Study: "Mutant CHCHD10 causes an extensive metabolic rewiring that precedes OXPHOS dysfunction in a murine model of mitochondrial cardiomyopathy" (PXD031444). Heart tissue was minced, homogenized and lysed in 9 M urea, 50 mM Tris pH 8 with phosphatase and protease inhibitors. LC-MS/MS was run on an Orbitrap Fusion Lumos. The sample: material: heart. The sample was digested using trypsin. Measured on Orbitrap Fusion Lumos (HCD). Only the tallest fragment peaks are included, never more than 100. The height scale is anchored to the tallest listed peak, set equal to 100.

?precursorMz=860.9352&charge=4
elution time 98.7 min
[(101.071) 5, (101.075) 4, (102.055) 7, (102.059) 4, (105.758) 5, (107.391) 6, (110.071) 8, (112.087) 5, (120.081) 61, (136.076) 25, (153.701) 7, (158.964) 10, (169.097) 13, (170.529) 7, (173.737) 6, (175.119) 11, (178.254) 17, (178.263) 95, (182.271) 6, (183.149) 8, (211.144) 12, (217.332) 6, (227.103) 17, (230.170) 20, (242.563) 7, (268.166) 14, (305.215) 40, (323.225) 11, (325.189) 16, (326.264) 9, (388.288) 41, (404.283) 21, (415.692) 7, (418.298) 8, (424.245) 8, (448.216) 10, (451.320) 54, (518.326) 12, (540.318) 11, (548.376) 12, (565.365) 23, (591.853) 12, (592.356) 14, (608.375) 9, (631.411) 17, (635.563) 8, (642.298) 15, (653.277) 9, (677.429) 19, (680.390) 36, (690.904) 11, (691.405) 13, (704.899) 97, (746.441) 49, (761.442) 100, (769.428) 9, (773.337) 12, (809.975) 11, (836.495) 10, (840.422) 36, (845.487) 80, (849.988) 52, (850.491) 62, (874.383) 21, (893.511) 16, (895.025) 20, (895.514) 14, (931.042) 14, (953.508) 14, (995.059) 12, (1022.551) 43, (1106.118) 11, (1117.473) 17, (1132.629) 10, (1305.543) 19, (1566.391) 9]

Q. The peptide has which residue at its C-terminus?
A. Arginine (R).

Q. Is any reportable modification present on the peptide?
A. Yes, it bears a TMTpro tag on the N-terminus.

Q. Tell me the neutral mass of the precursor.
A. A neutral mass of 3439.712 Da follows from (m/z − 1.00728) × 4.

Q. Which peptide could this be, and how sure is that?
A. (tmtpro)-FRLNFLSPELPAVAEFSTNETMGHSADR - 99%

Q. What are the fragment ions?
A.
| m/z | ion |
|---|---|
| 175.119 | y1 |
| 448.216 | y4 |
| 642.298 | y6 |
| 773.337 | y7 |
| 874.383 | y8 |
| 1117.473 | y10 |
| 1305.543 | y12 |
| 653.277 | y12++ |
| 608.375 | b2 |
| 591.853 | b7++ |
| 704.899 | b9++ |
| 761.442 | b10++ |
| 809.975 | b11++ |
| 845.487 | b12++ |
| 895.025 | b13++ |
| 995.059 | b15++ |
| 268.166 | int. PAV |
| 102.055 | immonium E |
| 110.071 | immonium H |
| 112.087 | immonium R-NH3 |
| 120.081 | immonium F |
| 305.215 | whole tag |
| 592.356 | b7++ 13C |

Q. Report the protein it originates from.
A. Trifunctional enzyme subunit beta, mitochondrial (Hadhb, Q99JY0), residues 203 to 230.

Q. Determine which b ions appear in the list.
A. b2, b7, b9, b10, b11, b12, b13 and b15.

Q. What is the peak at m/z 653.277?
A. Ion: y12++. m/z: 653.277. Corresponds to the last 12 residues (STNETMGHSADR), charge 2+.

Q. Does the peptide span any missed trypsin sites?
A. No cut occurred after R2, so the count is 1.